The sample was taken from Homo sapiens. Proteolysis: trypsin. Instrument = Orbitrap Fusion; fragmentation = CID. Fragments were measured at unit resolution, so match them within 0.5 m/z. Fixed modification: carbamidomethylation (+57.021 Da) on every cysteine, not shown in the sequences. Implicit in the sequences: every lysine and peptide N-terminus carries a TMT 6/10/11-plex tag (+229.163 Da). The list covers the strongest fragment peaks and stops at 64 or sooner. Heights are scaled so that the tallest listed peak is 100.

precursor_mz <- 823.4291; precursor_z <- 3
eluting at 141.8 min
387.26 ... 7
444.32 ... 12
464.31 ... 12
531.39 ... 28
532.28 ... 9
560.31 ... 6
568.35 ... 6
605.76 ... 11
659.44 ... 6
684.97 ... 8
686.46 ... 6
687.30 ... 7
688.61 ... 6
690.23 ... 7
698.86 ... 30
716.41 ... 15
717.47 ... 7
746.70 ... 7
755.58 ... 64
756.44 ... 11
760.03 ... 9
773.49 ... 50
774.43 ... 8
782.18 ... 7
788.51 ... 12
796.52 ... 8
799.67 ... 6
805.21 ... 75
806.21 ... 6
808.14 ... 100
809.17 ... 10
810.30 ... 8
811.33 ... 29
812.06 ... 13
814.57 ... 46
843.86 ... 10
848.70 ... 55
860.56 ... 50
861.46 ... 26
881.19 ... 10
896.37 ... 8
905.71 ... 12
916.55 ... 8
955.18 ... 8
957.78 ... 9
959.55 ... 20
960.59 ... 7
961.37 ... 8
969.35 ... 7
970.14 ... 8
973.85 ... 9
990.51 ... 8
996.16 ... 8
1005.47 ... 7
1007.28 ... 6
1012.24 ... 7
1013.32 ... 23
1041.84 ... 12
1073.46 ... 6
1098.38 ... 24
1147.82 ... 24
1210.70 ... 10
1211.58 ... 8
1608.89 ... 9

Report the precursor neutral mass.
The m/z less the proton mass (1.00728), all multiplied by 3, is 2467.265 Da.

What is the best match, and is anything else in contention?
FSPNLDSYGWLVSGGQSGLVR (0.99)

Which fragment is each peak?
444.32 is y4 | 531.39 is y5 | 659.44 is y6 | 716.41 is y7 | 773.49 is y8 | 860.56 is y9 | 959.55 is y10 | 464.31 is b2 | 788.51 is b5 | 990.51 is b7 | 1210.70 is b9 | 698.86 is b10^2 | 755.58 is b11^2 | 1608.89 is b12 | 805.21 is b12^2 | 848.70 is b13^2 | 905.71 is b15^2 | 1013.32 is b17^2 | 1041.84 is b18^2 | 1098.38 is b19^2 | 1147.82 is b20^2 | 532.28 is y5 13C | 717.47 is y7 13C | 774.43 is y8 13C | 861.46 is y9 13C | 1211.58 is b9 13C

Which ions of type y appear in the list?
y4, y5, y6, y7, y8, y9 and y10.